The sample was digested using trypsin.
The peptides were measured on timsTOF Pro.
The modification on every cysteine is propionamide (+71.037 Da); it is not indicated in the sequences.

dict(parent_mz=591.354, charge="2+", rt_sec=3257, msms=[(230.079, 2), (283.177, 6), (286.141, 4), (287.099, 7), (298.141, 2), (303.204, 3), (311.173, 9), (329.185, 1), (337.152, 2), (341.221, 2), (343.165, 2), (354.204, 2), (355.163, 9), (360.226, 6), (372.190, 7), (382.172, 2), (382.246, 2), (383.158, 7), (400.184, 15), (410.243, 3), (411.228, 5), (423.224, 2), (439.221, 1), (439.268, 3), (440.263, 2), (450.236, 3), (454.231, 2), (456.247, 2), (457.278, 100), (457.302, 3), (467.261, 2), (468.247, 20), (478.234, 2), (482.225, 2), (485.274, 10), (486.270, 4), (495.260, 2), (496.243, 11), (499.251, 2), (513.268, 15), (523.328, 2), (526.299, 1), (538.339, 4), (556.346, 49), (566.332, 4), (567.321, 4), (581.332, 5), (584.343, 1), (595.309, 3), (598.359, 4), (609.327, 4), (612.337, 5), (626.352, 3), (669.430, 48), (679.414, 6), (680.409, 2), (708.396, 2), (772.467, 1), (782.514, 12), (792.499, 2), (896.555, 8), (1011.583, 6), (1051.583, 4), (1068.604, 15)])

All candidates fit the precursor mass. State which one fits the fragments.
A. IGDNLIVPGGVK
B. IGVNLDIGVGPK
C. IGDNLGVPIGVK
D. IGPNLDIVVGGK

Result: A, IGDNLIVPGGVK.

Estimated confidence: confident, 99%
Marked peaks:
  303.204 y3
  360.226 y4
  457.278 y5
  556.346 y6
  669.430 y7
  782.514 y8
  896.555 y9
  1011.583 y10
  1068.604 y11
  286.141 b3
  400.184 b4
  513.268 b5
  626.352 b6
  440.263 y9-17^2
  1051.583 y11-17
  526.299 y11-17^2
  382.172 b4-18
  383.158 b4-17
  495.260 b5-18
  496.243 b5-17
  609.327 b6-17
  708.396 b7-17
  372.190 a4
  485.274 a5
  598.359 a6
  230.079 int. DN
  287.099 int. GDN
  311.173 int. VPGG
  341.221 int. NLI
  343.165 int. DNL
  456.247 int. DNLI